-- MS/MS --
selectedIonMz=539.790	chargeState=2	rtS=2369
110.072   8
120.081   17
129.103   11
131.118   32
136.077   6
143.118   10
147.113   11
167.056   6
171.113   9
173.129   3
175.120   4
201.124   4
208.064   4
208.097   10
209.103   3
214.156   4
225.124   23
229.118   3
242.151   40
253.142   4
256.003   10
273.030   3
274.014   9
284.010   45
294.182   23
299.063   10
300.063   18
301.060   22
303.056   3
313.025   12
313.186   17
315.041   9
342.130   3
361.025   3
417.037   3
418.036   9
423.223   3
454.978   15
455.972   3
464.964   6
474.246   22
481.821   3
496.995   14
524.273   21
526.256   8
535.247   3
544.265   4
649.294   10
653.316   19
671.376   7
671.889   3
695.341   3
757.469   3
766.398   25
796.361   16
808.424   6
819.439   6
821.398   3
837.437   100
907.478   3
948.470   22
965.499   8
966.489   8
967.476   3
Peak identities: Imm-F = 120.081, y(1)-H2O = 129.103, y(1) = 147.113, a(2) = 214.156, b(2)-NH3 = 225.124, b(2) = 242.151, y(2) = 294.182, b(3) = 313.186, y(3) = 423.223, y(8)-H2O 2+ = 474.246, y(4) = 524.273, y(5) = 653.316, y(6) = 766.398, y(7) = 837.437, y(8)-NH3 = 948.470, y(8) = 965.499
Leading candidate: LQALETQ(+0.98)FK
Reliability: fairly confident
Competing matches: none
Monoisotopic mass: 1077.5706 Da | Backbone bonds with an ion: 8 of 8 | Source protein: Single-pass membrane and coiled-coil domain-containing protein 1 (SMCO1, Q147U7) | Position in protein: 22-30

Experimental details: The sample under study is from Homo sapiens. Digestion of the proteins employed trypsin. Note that fragmentation was by HCD.